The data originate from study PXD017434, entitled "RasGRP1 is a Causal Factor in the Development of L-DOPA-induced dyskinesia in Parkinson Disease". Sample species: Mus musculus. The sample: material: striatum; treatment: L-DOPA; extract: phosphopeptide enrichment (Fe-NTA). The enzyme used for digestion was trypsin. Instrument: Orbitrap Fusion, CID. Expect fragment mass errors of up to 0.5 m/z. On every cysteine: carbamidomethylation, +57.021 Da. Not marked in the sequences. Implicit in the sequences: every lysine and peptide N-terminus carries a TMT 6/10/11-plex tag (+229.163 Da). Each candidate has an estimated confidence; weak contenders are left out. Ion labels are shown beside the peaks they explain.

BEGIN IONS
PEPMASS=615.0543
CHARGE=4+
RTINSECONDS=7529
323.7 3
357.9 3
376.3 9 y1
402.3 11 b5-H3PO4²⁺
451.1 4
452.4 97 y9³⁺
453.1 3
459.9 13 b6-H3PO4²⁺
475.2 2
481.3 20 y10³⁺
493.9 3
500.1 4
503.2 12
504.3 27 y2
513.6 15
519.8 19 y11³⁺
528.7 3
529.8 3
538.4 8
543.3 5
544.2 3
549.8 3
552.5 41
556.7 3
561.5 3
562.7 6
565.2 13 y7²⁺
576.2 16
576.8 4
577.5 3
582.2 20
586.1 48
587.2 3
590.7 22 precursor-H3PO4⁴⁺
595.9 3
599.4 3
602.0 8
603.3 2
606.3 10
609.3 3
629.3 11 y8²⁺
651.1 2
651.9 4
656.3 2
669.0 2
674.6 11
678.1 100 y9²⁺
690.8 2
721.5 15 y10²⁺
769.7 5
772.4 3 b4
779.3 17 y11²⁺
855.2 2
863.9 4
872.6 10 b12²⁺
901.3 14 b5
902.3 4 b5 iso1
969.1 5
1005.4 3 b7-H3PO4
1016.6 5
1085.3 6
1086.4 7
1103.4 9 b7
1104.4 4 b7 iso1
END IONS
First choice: FDS[Phospho]LEDSPEEREPLQK
Conf.: very strong
Molecular formula: C98[13C]8H168N23[15N]2O39P
Calculated mass: 2456.1878 Da
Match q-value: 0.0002
Organism: Mus musculus
Precursor neutral mass: 2456.188 Da